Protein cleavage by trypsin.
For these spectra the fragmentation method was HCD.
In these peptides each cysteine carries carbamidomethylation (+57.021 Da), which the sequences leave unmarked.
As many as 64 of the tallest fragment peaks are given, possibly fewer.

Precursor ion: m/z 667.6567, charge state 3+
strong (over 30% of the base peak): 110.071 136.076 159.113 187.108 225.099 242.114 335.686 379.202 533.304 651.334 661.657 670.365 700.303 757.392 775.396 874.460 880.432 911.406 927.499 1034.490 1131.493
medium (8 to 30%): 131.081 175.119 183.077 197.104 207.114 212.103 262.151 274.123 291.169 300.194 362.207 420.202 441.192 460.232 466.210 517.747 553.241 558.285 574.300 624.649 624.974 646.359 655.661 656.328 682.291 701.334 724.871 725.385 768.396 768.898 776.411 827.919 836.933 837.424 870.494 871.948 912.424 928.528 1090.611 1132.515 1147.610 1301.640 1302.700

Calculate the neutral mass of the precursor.
1999.948 Da, found by subtracting 1.00728 from the m/z and multiplying the difference by 3.

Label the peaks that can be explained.
175.119: y1 +R
262.151: y2 +S
533.304: y5 +GLT
670.365: y6 +H
335.686: y6²⁺
757.392: y7 +S
379.202: y7²⁺
870.494: y8 +L
927.499: y9 +G
1301.640: y12 +PNY
651.334: y12²⁺
724.871: y13²⁺ +F
768.396: y14²⁺ +S
880.432: y16²⁺ +SH
242.114: b2 +[+42.0106]-AQ
466.210: b4 +SH
553.241: b5 +S
700.303: b6 +F
911.406: b8 +PN
1131.493: b10 +YG
827.919: y15-H2O²⁺
682.291: b6-H2O
661.657: prec-H2O³⁺
197.104: int(SH-CO)
212.103: int(PN)
225.099: int(SH)
110.071: Imm-H
136.076: Imm-Y
768.898: y14²⁺ iso1

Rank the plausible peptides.
[+42.0106]-AQSHSFPNYGLSHGLTSR, 0.99

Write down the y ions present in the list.
y1, y2, y5, y6, y7, y8, y9, y12, y13, y14 and y16.

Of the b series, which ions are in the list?
b2, b4, b5, b6, b8 and b10.

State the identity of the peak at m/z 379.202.
The identity of the m/z 379.202 peak is y7²⁺: the last 7 residues (SHGLTSR), charge 2+.

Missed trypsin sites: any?
None were missed.